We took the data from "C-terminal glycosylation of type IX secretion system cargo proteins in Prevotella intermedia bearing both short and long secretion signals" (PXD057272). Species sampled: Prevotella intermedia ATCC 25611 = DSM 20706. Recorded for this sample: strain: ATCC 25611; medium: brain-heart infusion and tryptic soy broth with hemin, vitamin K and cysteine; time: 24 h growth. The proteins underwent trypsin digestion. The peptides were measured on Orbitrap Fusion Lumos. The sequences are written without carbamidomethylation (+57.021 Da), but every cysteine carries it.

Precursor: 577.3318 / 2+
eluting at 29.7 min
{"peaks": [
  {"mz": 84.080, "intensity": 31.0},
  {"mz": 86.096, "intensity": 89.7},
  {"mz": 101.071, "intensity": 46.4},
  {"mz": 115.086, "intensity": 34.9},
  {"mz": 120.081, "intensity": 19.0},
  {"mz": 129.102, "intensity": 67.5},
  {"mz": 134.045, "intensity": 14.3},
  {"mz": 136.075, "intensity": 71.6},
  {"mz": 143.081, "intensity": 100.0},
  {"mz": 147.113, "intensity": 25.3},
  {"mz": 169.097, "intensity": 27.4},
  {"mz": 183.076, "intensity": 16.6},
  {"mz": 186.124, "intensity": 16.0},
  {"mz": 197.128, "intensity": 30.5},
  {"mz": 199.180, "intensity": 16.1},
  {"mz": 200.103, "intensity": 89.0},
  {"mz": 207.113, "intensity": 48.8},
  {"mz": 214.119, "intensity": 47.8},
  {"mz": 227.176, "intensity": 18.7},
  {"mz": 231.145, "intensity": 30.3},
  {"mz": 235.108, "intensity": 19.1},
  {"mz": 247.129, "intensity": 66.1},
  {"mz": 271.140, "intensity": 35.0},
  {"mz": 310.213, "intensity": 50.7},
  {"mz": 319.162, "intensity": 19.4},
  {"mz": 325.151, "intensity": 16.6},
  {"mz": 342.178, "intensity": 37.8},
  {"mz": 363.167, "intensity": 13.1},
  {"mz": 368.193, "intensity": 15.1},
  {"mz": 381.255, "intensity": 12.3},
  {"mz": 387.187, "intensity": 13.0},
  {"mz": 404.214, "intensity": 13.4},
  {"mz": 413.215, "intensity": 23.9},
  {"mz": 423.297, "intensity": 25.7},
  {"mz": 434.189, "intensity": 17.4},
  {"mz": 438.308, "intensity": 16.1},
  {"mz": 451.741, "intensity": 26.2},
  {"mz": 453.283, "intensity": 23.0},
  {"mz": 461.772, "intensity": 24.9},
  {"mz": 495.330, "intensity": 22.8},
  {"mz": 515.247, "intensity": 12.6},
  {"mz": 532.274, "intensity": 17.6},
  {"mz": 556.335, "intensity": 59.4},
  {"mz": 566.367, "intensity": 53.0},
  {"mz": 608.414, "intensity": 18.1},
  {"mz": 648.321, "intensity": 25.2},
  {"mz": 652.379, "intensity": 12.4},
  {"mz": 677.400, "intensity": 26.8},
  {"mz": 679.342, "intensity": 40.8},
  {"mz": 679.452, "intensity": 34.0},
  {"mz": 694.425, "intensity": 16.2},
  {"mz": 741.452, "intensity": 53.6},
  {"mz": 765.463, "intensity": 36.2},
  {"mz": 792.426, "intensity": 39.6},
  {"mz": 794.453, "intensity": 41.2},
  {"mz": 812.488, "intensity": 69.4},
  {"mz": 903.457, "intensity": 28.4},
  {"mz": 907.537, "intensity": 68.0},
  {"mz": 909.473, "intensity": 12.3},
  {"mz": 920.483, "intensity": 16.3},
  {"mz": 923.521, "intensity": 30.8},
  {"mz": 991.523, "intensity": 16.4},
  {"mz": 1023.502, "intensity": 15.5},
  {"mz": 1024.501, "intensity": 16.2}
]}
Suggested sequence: AAAQAGKPVLLD (confidence 0.99)
Modifications: none; Calculated mass: 1152.6503 Da; Error: -1.1 ppm; Explained intensity: 48%; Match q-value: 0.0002; Precursor neutral mass: 1152.649 Da
Peak assignments: y1 at 134.045, y2 at 247.129, y5 at 556.335, y7 at 741.452, y8 at 812.488, b2 at 143.081, b3 at 214.119, b4 at 342.178, b5 at 413.215, b9 at 794.453, b10 at 907.537, y9-NH3 at 923.521, y9-H2O²⁺ at 461.772, b4-NH3 at 325.151, a2 at 115.086, a3 at 186.124, int. AAQ at 271.140, int. PVL at 310.213, int. PVLL at 423.297, int. KPVL at 438.308, imm K-NH3 at 84.080, imm L/I at 86.096, imm Q at 101.071